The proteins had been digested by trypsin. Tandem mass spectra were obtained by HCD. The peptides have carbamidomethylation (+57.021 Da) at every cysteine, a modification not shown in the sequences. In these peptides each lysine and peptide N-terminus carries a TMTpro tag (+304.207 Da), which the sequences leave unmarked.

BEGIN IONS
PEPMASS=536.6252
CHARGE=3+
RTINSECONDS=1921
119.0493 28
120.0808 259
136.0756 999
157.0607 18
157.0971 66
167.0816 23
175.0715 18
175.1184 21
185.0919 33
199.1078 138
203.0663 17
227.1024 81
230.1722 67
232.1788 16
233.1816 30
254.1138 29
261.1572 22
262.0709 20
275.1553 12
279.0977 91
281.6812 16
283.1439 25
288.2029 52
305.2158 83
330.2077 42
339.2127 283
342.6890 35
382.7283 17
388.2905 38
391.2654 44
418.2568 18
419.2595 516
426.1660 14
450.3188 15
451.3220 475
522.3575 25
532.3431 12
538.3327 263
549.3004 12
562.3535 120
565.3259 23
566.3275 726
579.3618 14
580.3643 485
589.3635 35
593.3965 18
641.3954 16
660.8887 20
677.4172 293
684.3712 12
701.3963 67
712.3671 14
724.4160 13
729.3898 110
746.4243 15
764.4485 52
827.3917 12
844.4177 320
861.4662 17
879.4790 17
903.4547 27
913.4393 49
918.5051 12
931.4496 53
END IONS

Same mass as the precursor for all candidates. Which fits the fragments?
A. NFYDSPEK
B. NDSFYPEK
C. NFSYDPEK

A, NFYDSPEK. The b and y ions that match come to 12 for A, 6 for B and 7 for C.

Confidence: 99%
Marked peaks: 136.0756 (imm Y), 566.3275 (b2), 419.2595 (b1), 580.3643 (y2), 451.3220 (y1), 844.4177 (b4), 677.4172 (y3), 339.2127 (y3++), 538.3327 (a2), 120.0808 (imm F), 199.1078 (internal PE-CO), 562.3535 (y2-H2O), 729.3898 (b3), 279.0977 (internal YD), 305.2158 (whole tag), 227.1024 (internal PE), 701.3963 (a3), 157.0971 (internal SP-CO), 931.4496 (b5), 764.4485 (y4), 913.4393 (b5-H2O), 391.2654 (a1), 330.2077 (y3-H2O++), 185.0919 (internal SP), 903.4547 (a5), 167.0816 (internal SP-H2O), 175.0715 (internal DS-CO), 879.4790 (y5), 203.0663 (internal DS), 382.7283 (y4++), 861.4662 (y5-H2O), 281.6812 (y2-H2O++), 712.3671 (b3-NH3), 426.1660 (internal FYD), 827.3917 (b4-NH3), 549.3004 (b2-NH3)